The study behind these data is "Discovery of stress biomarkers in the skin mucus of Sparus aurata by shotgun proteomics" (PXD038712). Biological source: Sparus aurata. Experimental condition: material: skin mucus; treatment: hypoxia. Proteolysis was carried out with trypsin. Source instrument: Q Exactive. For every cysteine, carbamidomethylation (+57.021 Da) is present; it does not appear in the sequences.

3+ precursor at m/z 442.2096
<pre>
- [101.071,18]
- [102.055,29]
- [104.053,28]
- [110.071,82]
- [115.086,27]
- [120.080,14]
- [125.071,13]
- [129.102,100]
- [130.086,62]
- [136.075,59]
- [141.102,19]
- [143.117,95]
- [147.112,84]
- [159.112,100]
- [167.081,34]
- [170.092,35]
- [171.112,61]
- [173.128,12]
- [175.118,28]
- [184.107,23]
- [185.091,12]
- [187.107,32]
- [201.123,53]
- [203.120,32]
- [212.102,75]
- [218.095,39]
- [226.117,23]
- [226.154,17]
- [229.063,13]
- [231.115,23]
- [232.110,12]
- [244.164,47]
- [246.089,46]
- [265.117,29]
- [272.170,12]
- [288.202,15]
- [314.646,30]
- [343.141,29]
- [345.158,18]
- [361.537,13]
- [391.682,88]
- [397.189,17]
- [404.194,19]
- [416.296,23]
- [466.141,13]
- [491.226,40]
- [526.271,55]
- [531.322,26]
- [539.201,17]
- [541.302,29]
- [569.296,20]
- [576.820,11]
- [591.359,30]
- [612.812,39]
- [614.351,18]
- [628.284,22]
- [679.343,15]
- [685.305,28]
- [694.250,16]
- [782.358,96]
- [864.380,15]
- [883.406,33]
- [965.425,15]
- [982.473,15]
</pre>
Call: PNMVTPGHSCPK (99%)
Mods: only the fixed ones; Error: +0.4 ppm; Share of listed intensity explained: 43%; Organism: Sparus aurata; Neutral mass: 1323.607 Da
Assignments:
<pre>
- [101.071,18] unassigned
- [102.055,29] unassigned
- [104.053,28] Imm-M
- [110.071,82] Imm-H
- [115.086,27] unassigned
- [120.080,14] unassigned
- [125.071,13] unassigned
- [129.102,100] y1-H2O
- [130.086,62] y1-NH3
- [136.075,59] unassigned
- [141.102,19] unassigned
- [143.117,95] unassigned
- [147.112,84] y1
- [159.112,100] unassigned
- [167.081,34] unassigned
- [170.092,35] unassigned
- [171.112,61] unassigned
- [173.128,12] unassigned
- [175.118,28] unassigned
- [184.107,23] a2
- [185.091,12] unassigned
- [187.107,32] unassigned
- [201.123,53] unassigned
- [203.120,32] unassigned
- [212.102,75] b2
- [218.095,39] unassigned
- [226.117,23] unassigned
- [226.154,17] y2-H2O
- [229.063,13] unassigned
- [231.115,23] unassigned
- [232.110,12] unassigned
- [244.164,47] y2
- [246.089,46] unassigned
- [265.117,29] unassigned
- [272.170,12] unassigned
- [288.202,15] unassigned
- [314.646,30] y5++
- [343.141,29] b3
- [345.158,18] NMV internal
- [361.537,13] unassigned
- [391.682,88] y7++
- [397.189,17] unassigned
- [404.194,19] y3
- [416.296,23] unassigned
- [466.141,13] unassigned
- [491.226,40] y4
- [526.271,55] unassigned
- [531.322,26] unassigned
- [539.201,17] PGHSC internal
- [541.302,29] unassigned
- [569.296,20] unassigned
- [576.820,11] unassigned
- [591.359,30] unassigned
- [612.812,39] unassigned
- [614.351,18] unassigned
- [628.284,22] y5
- [679.343,15] unassigned
- [685.305,28] y6
- [694.250,16] unassigned
- [782.358,96] y7
- [864.380,15] unassigned
- [883.406,33] y8
- [965.425,15] unassigned
- [982.473,15] y9
</pre>